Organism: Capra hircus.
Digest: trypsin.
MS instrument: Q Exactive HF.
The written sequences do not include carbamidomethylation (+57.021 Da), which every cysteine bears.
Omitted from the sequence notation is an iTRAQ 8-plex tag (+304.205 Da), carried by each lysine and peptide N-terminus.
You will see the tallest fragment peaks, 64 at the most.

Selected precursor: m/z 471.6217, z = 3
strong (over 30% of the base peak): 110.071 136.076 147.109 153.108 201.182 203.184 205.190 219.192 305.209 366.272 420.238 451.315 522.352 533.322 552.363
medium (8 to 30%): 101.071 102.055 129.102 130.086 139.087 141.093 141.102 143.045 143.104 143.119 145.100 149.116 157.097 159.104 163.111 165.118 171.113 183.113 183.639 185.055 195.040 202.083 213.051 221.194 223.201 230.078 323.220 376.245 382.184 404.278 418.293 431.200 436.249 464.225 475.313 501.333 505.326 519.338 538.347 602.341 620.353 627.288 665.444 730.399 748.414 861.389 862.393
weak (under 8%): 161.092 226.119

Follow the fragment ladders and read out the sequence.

Precursor m/z 471.6217, charge 3+, neutral mass 1411.843 Da.

With water plus a proton (19.018) as the starting point, the y ladder from the C-terminus reads:
y1 451.315: +432.297 = K(+304.21)
y2 552.363: +101.048 = T
y3 665.444: +113.081 = L/I
Difference between MH+ and the last y ion: 747.41 = a gap, not read here

b ladder from the N-terminus, baseline proton = 1.007:
b1 420.238: +419.231 = D with the terminal +304.21
b2 533.322: +113.084 = L/I
b3 620.353: +87.031 = S
b4 748.414: +128.061 = Q
Gap between the last b ion and the whole peptide (MH+, less water): 646.43 = a gap, not read here

It matches DLSQLTK, which is 1411.850 Da by calculation. The mass differences alone cannot distinguish L from I.

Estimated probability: 95%
Fragment ions: immonium Q (101.07) | cleaved tag (305.21) | b1 (420.24) | y1 (451.32) | a2 (505.33) | b2 (533.32) | y2 (552.36) | b3-H2O (602.34) | b3 (620.35) | y3 (665.44) | b4-H2O (730.40) | b4 (748.41)